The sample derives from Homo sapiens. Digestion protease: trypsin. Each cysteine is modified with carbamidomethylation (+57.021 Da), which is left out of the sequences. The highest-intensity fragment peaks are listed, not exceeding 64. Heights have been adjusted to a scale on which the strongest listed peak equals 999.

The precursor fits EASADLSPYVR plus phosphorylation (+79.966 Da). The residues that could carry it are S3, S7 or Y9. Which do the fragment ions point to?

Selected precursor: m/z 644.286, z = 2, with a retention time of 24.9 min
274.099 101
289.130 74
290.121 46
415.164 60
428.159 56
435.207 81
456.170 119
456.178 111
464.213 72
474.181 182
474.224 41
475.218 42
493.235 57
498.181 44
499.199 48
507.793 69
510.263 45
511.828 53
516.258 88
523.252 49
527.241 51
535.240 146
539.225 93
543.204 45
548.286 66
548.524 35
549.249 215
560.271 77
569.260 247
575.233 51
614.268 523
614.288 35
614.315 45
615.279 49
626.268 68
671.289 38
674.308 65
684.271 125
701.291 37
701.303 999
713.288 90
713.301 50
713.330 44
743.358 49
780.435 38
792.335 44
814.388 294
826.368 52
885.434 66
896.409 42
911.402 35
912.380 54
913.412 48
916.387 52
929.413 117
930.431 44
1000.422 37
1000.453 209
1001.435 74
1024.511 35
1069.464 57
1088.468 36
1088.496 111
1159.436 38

Site: Y9. Peptide: EASADLSPY[Phospho]VR. For y4 at 614.268 and b7 at 674.308, Y9 gives a match and placement on S7 gives none. Y9, not S3, is consistent with y4 at 614.268, y5 at 701.303 and y6 at 814.388.

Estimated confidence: high, 99%
Ion assignments:
m/z 456.170: b5-18
m/z 474.181: b5
m/z 535.240: y9-18(2+)
m/z 569.260: b6-18
m/z 614.268: y4
m/z 674.308: b7
m/z 684.271: y5-17
m/z 701.303: y5
m/z 814.388: y6
m/z 911.402: y7-18
m/z 912.380: y7-17
m/z 929.413: y7
m/z 1000.453: y8
m/z 1069.464: y9-18